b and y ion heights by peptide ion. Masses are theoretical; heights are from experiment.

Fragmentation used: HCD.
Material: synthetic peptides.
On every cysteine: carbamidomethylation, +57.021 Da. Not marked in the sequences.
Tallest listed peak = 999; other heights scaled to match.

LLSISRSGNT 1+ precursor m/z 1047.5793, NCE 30
227.175 160 b2
314.207 480 b3
534.263 180 y5
621.295 230 y6
670.425 939 b6
757.457 220 b7
928.521 999 b9

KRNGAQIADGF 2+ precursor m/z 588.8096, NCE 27
166.086 160 y1
223.108 210 y2
285.203 30 b2
328.185 70 b6^2
338.135 100 y3
384.727 170 b7^2
399.246 20 b3
409.172 80 y4
420.246 270 b8^2
456.268 20 b4
477.759 999 b9^2
506.270 200 b10^2
522.256 50 y5
527.305 60 b5
655.363 210 b6
768.448 280 b7
839.485 240 b8
954.512 120 b9
1011.533 70 b10
1048.517 40 y10

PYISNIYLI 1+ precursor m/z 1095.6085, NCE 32
261.123 999 b2
374.207 639 b3
461.239 240 b4
575.282 709 b5
688.366 809 b6
851.430 230 b7
964.514 90 b8

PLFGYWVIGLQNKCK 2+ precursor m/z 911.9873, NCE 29
147.113 50 y1
211.144 390 b2
307.143 260 y2
358.213 250 b3
415.234 200 b4
435.238 80 y3
549.281 180 y4
578.297 390 b5
623.342 30 y10^2
677.340 210 y5
704.874 50 y11^2
733.385 120 y12^2
764.377 430 b6
790.424 120 y6
806.919 729 y13^2
838.935 20 b14^2
847.445 999 y7
863.445 599 b7
960.530 829 y8
976.529 300 b8
1033.551 90 b9
1059.598 569 y9
1146.635 70 b10
1245.677 639 y10
1274.693 30 b11
1408.741 120 y11
1465.762 220 y12
1516.831 20 b13
1612.830 120 y13

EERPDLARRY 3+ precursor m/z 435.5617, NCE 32
182.081 10 y1
283.164 20 y4^2
339.706 999 y5^2
415.194 40 b3
445.746 400 y7^2
484.251 20 b8^2
494.283 30 y3
523.796 10 y8^2
627.273 320 b5